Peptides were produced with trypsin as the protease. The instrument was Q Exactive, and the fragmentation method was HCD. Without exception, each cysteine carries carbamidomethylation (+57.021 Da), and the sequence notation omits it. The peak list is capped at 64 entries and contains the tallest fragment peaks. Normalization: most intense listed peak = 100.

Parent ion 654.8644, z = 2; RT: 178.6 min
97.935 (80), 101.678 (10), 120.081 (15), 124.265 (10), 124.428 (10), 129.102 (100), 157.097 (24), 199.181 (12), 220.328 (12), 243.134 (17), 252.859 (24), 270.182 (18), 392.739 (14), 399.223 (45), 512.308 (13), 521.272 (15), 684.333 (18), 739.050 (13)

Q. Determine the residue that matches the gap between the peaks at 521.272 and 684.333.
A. Taking the difference yields 163.061, in agreement with tyrosine (Y), residue mass 163.063.

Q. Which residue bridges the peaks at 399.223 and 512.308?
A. The gap is 113.085, which matches leucine or isoleucine (L/I), residue mass 113.084.

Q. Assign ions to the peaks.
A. y4 = 521.272, y5 +Y = 684.333, b1 +(carb)-I = 157.097, b2 +I = 270.182, b3 +E = 399.223, b4 +L = 512.308, a1 = 129.102, int(IE) = 243.134

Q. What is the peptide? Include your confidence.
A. (carb)-IIELLYSWTK [probable]

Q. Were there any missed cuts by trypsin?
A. Zero missed sites.

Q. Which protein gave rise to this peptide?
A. ADP-ribosylation factor-binding protein GGA1 (NEMVEDRAFT_v1g240781, A7RUG6), residues 110 to 119.

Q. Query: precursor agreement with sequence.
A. The calculated m/z is 654.8635, so the error is +1.3 ppm.

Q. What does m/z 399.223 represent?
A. m/z 399.223 is b3: the first 3 residues (IIE), charge 1+.